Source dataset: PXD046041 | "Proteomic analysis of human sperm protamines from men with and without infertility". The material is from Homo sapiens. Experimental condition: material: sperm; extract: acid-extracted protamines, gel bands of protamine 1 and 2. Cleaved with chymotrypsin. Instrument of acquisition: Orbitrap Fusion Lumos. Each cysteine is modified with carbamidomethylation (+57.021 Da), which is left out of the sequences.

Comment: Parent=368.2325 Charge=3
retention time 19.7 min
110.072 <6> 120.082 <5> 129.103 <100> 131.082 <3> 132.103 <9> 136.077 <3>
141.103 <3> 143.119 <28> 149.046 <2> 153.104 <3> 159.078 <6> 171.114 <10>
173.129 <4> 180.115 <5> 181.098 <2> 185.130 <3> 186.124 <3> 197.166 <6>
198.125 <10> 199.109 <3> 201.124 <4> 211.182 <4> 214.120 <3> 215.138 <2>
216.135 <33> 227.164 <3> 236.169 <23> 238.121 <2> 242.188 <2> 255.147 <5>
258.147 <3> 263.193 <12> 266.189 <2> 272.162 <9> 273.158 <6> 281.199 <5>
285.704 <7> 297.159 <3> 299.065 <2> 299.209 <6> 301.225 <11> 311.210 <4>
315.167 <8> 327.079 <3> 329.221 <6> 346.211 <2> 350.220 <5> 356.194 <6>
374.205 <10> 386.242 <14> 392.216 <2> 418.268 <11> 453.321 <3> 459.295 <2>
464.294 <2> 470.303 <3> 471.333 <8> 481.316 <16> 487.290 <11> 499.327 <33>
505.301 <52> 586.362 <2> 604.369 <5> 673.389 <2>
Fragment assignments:
132.10,y1
418.27,y4
505.30,y5
604.37,y6
171.11,b2
299.21,b3
386.24,b4
499.33,b5
215.14,y2-H2O
272.16,y3-H2O
201.12,y4-NH3++
487.29,y5-H2O
586.36,y6-H2O
153.10,b2-H2O
281.20,b3-H2O
141.10,b3-H2O++
481.32,b5-H2O
143.12,a2
471.33,a5
131.08,internal-GT-CO
159.08,internal-GT
186.12,internal-KG
198.13,internal-KS-H2O
216.14,internal-KS
242.19,internal-LK
255.15,internal-SKG-H2O
273.16,internal-SKG
311.21,internal-LKS-H2O
329.22,internal-LKS
374.21,internal-SKGT
Proposed peptides:
- GLKSLVSKGTL [85%]
- GIKSLVSKGTL [10%]
Formula: C49H91N13O15
Error: -0.1 ppm
Explained intensity: 56%
Bond coverage: 7 of 10
Measured neutral mass: 1101.676 Da